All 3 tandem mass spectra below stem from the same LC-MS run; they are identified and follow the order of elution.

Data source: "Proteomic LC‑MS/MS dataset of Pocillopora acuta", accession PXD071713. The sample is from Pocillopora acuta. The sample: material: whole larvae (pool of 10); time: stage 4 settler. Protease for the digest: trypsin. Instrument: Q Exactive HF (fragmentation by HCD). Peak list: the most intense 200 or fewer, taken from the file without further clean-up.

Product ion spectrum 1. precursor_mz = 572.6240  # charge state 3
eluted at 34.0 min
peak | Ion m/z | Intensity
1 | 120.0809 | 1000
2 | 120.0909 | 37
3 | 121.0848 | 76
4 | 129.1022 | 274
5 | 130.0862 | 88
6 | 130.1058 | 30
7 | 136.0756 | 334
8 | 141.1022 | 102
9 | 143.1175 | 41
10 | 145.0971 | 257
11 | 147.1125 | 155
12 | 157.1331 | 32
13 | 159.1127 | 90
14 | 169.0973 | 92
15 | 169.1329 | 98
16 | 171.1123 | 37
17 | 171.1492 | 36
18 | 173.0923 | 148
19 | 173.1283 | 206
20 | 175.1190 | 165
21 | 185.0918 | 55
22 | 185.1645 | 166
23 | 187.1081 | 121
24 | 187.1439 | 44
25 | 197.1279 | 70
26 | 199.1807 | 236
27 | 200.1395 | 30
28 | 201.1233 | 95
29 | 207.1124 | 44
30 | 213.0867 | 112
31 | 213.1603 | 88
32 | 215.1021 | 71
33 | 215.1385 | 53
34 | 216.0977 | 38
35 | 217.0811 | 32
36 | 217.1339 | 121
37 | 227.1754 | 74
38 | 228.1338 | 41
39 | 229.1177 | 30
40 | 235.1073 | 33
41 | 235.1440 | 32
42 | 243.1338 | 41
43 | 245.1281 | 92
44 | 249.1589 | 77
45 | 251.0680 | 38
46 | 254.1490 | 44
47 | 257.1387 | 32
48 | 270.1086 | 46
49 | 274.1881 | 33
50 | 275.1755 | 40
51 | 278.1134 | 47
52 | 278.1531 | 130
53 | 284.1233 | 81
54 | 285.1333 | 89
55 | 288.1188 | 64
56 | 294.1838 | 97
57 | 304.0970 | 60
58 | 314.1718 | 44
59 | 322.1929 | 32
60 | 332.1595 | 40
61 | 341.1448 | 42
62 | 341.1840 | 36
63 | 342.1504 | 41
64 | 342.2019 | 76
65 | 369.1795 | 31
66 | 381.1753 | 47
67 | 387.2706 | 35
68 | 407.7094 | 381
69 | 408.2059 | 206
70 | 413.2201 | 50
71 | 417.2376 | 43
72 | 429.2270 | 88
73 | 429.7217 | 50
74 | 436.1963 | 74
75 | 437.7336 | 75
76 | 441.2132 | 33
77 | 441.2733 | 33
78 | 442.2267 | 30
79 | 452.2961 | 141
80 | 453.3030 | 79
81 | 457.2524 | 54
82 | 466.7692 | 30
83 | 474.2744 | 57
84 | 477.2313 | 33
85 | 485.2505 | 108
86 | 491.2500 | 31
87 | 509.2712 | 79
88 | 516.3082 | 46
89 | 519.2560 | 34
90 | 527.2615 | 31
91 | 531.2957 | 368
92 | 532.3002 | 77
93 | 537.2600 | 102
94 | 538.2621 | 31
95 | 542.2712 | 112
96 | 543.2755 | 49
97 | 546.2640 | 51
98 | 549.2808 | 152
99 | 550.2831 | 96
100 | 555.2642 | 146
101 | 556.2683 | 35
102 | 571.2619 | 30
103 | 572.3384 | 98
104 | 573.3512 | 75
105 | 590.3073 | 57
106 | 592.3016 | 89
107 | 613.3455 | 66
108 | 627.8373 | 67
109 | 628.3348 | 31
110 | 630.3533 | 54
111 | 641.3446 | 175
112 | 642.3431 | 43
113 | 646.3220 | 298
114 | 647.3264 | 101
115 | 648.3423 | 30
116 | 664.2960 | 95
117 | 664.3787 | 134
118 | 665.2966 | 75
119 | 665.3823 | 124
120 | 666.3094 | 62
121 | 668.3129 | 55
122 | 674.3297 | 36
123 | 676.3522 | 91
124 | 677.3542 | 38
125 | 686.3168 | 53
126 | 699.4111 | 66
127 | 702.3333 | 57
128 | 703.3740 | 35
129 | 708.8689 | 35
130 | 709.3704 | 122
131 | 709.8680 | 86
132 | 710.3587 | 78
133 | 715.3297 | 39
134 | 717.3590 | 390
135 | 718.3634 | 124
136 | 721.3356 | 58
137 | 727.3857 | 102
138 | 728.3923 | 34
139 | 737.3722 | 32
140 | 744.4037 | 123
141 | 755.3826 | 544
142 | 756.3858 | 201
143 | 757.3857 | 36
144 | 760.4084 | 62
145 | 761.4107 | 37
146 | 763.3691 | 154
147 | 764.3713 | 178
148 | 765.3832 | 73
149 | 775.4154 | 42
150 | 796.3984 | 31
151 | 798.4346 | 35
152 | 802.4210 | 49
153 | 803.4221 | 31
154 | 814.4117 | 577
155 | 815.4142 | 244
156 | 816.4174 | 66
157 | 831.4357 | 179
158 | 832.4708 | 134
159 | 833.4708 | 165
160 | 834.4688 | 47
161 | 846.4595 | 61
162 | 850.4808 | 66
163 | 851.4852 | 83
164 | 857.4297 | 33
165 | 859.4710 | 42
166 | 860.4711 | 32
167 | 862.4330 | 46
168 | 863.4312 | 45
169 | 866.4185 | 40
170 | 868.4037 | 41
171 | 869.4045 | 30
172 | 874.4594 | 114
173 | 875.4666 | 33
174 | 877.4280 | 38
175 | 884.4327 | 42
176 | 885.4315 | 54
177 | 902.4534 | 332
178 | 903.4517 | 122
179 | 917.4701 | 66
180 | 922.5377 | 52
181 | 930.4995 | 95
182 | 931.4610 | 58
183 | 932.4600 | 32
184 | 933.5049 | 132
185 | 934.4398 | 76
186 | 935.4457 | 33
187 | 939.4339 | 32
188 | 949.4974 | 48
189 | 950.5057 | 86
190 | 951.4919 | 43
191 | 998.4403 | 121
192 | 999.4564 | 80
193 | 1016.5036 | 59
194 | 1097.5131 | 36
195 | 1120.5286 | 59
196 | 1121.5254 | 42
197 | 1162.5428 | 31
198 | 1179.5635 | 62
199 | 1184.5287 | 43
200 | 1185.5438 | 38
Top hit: SIFHGVNFPADGPVMK
Reliability: 99%
Fragment assignments: immonium F = 120.0809 | y8 = 814.4117 | b7 = 755.3826 | y7 = 717.3590 | y8^2 = 407.7094 | y5 = 531.2957 | b8 = 902.4534 | y6 = 646.3220 | y1-H2O = 129.1022 | y8 M+1 = 815.4142 | a2 = 173.1283 | b7 M+1 = 756.3858 | b6 = 641.3446 | y1 = 147.1125 | y2 = 278.1531 | y7 M+1 = 718.3634 | b8 M+1 = 903.4517 | a8 = 874.4594 | b5 = 542.2712 | b4 = 485.2505 | a7 = 727.3857 | y6 M+1 = 647.3264 | b2 = 201.1233 | y1-NH3 = 130.0862 | int. PAD = 284.1233 | y5 M+1 = 532.3002 | immonium F M+1 = 121.0848 | a6 = 613.3455 | y8 M+2 = 816.4174 | y4 = 474.2744 | y4-NH3 = 457.2524 | b8-NH3 = 885.4315 | b5 M+1 = 543.2755 | int. DGP = 270.1086 | int. GPV = 254.1490 | b6 M+1 = 642.3431 | b8-H2O = 884.4327 | int. PADG = 341.1448 | b7 M+2 = 757.3857 | a7 M+1 = 728.3923 | a8 M+1 = 875.4666 | b7-H2O = 737.3722 | int. DGPV = 369.1795 | b9-H2O^2 = 491.2500 | b10-NH3^2 = 527.2615 | y8-H2O = 796.3984 | y1-H2O M+1 = 130.1058

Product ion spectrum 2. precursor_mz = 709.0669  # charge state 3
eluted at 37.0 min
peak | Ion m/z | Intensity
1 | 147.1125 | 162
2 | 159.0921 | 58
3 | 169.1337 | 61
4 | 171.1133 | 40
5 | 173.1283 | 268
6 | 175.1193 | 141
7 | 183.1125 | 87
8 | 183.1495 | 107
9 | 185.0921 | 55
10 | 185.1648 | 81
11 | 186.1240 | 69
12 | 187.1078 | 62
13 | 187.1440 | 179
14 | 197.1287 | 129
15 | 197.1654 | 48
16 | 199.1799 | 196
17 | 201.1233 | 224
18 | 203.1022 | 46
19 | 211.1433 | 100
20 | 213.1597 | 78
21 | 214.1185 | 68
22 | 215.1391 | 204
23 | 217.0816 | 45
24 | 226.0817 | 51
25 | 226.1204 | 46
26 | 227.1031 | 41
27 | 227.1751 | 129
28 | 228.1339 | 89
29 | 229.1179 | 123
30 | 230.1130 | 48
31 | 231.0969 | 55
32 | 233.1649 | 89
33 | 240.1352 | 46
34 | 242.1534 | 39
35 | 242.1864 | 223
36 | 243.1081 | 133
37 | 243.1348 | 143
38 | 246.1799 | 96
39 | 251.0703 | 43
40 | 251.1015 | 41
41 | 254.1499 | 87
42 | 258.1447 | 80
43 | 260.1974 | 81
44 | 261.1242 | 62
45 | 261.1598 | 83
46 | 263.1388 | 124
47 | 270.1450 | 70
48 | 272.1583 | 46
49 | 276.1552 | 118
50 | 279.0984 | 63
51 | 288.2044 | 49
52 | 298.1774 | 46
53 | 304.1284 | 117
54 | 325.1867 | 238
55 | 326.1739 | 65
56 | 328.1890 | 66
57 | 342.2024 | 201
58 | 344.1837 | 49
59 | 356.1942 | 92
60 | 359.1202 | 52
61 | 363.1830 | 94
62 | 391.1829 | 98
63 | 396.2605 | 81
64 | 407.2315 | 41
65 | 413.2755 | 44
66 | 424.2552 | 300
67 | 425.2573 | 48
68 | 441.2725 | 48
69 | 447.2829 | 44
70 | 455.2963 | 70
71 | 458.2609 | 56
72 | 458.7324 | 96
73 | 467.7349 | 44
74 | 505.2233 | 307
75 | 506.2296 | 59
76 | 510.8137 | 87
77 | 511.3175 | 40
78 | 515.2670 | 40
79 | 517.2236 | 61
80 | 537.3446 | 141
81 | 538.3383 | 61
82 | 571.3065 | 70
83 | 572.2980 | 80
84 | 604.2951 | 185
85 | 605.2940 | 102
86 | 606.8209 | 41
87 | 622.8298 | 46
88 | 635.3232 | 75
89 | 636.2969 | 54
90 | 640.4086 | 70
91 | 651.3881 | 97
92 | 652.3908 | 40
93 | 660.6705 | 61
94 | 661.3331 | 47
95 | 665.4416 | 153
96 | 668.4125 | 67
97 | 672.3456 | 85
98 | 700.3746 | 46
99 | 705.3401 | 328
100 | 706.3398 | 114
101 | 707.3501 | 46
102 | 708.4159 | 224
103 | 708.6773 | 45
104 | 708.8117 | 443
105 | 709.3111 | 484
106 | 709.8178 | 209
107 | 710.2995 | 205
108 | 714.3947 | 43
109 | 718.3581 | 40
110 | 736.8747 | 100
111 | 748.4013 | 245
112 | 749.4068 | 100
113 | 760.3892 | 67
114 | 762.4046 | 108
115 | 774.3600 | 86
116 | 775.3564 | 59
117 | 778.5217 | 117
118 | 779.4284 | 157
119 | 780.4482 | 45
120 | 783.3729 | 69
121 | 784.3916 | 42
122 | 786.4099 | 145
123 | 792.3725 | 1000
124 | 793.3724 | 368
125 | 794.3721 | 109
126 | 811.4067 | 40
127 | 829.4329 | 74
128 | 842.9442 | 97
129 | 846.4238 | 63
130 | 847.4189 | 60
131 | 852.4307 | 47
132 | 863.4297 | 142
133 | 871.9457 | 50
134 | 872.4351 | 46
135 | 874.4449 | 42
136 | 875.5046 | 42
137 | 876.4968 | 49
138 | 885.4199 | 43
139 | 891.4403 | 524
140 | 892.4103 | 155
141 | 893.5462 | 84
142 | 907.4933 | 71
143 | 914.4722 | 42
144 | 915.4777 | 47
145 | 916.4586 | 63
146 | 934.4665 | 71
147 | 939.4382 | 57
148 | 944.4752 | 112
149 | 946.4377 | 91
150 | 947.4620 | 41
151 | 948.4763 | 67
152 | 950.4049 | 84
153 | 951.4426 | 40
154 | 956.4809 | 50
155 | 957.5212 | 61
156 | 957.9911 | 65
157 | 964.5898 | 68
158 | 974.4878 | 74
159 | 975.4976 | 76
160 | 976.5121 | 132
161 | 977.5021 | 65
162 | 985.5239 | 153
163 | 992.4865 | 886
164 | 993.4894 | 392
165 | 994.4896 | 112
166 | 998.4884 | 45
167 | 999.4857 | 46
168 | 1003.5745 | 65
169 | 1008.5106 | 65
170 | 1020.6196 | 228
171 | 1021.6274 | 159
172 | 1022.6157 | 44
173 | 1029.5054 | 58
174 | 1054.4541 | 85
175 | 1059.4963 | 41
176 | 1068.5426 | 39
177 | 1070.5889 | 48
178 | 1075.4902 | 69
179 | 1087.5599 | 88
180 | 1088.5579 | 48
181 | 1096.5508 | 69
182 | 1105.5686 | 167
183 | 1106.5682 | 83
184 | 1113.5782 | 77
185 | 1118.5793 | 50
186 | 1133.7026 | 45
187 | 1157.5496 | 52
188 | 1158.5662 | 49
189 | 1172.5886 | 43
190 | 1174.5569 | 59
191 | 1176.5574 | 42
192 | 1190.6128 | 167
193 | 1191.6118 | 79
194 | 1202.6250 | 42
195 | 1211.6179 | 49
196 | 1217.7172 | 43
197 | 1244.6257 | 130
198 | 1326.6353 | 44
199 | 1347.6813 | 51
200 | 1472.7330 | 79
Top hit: LKPLNVINQLTVSTVNDEK
Reliability: 99%
Fragment assignments: y7 = 792.3725 | y9 = 992.4865 | y8 = 891.4403 | y9 M+1 = 993.4894 | y7 M+1 = 793.3724 | y6 = 705.3401 | y4 = 505.2233 | int. PLNV = 424.2552 | int. PLN = 325.1867 | b9 = 1020.6196 | b2 = 242.1864 | y5 = 604.2951 | y10 = 1105.5686 | y1 = 147.1125 | b9 M+1 = 1021.6274 | y2 = 276.1552 | b7 = 778.5217 | y6 M+1 = 706.3398 | y9 M+2 = 994.4896 | y7 M+2 = 794.3721 | y5 M+1 = 605.2940 | y3 = 391.1829 | int. INQ = 356.1942 | y10-H2O = 1087.5599 | b9^2 = 510.8137 | y7-H2O = 774.3600 | y10 M+1 = 1106.5682 | y2-H2O = 258.1447 | y4 M+1 = 506.2296 | y7-H2O M+1 = 775.3564 | int. NDE = 359.1202 | y12 = 1347.6813 | y10-H2O M+1 = 1088.5579 | int. PLNV M+1 = 425.2573 | b10 = 1133.7026 | b11-NH3 = 1217.7172 | b9^2 M+1 = 511.3175

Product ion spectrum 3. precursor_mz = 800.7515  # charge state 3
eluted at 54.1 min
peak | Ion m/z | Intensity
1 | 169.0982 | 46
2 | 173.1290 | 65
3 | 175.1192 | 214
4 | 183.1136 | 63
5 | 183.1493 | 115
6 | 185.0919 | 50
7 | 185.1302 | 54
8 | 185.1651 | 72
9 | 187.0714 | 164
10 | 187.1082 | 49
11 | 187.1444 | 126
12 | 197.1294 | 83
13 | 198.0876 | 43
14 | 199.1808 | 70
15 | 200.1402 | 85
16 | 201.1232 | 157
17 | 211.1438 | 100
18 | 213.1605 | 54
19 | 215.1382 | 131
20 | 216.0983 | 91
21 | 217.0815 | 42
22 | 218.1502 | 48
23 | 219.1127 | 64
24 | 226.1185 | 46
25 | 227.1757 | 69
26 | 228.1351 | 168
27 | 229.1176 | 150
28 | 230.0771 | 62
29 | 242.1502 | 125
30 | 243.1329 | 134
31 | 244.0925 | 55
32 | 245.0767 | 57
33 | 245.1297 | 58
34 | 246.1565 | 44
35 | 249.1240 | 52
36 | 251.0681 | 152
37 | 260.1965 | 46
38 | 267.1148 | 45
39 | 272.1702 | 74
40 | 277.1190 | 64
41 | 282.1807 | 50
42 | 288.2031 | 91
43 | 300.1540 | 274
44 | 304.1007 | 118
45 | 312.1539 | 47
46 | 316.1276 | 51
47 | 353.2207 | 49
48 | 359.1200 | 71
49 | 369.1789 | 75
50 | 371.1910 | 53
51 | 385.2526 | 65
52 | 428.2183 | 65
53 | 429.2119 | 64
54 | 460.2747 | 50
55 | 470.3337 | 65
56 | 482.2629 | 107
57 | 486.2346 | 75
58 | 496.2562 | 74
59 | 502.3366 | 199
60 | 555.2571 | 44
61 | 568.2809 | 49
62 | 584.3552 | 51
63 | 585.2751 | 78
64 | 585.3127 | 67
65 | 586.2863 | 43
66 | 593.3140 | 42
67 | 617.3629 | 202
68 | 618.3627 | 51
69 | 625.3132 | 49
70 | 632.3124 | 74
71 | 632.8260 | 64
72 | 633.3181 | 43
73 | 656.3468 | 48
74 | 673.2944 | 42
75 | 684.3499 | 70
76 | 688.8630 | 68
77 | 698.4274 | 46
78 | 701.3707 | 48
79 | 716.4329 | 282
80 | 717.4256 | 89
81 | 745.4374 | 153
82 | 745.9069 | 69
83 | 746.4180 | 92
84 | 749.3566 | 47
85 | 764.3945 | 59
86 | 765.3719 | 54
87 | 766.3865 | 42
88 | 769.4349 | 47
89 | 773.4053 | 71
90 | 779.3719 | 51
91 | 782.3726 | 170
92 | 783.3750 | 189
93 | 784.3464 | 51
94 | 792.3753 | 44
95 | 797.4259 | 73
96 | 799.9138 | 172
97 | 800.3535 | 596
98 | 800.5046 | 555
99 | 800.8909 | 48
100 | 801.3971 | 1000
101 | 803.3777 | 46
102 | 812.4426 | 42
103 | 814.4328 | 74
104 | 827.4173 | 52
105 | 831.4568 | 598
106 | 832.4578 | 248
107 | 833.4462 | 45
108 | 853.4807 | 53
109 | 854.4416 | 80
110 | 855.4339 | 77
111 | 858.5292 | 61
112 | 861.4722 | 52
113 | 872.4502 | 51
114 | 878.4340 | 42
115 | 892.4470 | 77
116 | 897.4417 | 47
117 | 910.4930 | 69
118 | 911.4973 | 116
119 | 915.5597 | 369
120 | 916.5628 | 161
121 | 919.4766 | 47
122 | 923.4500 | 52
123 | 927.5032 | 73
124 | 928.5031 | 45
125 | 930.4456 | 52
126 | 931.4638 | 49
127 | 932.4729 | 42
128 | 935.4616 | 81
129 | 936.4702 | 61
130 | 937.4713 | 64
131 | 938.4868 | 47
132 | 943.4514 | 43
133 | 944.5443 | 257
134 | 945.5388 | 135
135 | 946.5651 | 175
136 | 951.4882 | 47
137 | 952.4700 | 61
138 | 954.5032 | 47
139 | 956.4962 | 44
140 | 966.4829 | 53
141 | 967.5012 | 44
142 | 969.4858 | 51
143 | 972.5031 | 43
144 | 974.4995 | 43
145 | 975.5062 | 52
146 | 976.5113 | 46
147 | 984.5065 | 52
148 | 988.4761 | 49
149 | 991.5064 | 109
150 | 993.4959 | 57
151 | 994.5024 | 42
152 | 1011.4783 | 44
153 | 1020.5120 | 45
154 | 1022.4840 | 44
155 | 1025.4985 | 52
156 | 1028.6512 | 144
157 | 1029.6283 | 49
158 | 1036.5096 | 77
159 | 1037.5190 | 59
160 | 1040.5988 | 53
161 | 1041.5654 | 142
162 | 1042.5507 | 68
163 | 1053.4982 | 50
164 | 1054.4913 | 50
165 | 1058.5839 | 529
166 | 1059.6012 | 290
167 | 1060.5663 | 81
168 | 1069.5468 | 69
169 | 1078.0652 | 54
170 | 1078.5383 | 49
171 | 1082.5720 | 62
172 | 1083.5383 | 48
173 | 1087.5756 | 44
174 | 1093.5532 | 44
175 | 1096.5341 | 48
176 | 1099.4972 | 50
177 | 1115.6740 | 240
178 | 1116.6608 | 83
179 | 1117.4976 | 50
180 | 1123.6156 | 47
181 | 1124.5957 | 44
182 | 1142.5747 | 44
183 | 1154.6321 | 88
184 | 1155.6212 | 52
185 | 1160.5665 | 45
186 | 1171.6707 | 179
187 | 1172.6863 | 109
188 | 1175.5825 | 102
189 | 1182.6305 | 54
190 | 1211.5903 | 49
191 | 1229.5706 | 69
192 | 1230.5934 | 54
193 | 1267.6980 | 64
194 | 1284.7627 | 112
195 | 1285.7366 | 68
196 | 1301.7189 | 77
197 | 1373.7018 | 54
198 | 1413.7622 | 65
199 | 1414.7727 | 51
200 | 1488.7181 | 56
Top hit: GELQSASQWELLNLDVDTILR
Reliability: 99%
Fragment assignments: y7 = 831.4568 | y9 = 1058.5839 | y6 = 716.4329 | b3 = 300.1540 | y8 = 944.5443 | y7 M+1 = 832.4578 | y1 = 175.1192 | y5 = 617.3629 | y4 = 502.3366 | y10 = 1171.6707 | b2 = 187.0714 | y9-NH3 = 1041.5654 | y11 = 1284.7627 | y2 = 288.2031 | y10-NH3 = 1154.6321 | y7-NH3 = 814.4328 | b11 = 1229.5706 | y18-NH3^2 = 1042.5507 | b4 = 428.2183 | int. WEL = 429.2119 | int. ELQ = 371.1910 | y5 M+1 = 618.3627 | b8-NH3 = 784.3464 | b6-H2O = 568.2809 | y6-H2O = 698.4274 | b6 = 586.2863